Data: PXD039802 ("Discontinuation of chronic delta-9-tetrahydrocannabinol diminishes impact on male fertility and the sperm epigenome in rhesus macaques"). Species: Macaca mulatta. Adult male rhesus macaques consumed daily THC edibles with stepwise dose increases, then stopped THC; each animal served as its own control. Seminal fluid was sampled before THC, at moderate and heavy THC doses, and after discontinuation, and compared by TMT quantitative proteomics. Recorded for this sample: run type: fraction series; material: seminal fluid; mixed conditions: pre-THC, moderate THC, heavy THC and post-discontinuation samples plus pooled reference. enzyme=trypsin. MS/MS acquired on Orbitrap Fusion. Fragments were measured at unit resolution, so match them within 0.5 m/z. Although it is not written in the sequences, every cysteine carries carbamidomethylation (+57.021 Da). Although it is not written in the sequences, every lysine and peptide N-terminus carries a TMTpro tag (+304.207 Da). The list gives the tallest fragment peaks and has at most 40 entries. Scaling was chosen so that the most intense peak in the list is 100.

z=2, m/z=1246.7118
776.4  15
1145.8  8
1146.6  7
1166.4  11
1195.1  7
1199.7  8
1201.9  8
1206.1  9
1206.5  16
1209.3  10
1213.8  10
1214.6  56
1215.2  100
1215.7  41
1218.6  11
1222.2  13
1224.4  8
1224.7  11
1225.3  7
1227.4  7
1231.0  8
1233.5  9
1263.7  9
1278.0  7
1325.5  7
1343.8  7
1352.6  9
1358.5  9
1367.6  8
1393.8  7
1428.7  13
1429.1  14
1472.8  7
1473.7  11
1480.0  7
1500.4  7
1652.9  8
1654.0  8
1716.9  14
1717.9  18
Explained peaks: y16 = 1716.9; b4 = 776.4; b9 = 1343.8; b8-NH3 = 1213.8; b10-NH3 = 1473.7; y16 M+1 = 1717.9
Suggested sequence: LEQTPM[+15.9949]PIIFGSGTLVTVLR [uncertain, 60%]
Observed mass: 2491.409 Da